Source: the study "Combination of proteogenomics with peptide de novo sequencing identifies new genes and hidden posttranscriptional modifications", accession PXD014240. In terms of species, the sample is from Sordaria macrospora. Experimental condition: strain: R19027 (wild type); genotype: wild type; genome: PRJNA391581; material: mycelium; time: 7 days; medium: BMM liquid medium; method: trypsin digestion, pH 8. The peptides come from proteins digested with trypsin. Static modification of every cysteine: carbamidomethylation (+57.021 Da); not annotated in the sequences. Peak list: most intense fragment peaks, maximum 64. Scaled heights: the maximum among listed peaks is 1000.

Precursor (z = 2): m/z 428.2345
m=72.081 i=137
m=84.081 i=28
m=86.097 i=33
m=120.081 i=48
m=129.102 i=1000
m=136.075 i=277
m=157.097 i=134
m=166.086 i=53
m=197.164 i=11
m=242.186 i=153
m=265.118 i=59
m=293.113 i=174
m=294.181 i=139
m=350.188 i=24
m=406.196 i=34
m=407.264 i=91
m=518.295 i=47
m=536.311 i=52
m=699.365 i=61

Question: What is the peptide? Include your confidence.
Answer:
* GVYELKF 0.99

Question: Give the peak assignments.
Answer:
129.102 a2
136.075 imm. Y
293.113 int. YE
242.186 int. LK
294.181 y2
72.081 imm. V
157.097 b2
407.264 y3
699.365 y5
265.118 int. YE-28
166.086 y1
536.311 y4
120.081 imm. F
518.295 y4-18
406.196 int. YEL
86.097 imm. L/I
84.081 imm. K-17
350.188 y5^2

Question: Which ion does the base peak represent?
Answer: What appears at m/z 129.102 is a2, namely the first 2 residues (GV), charge 1+, minus CO.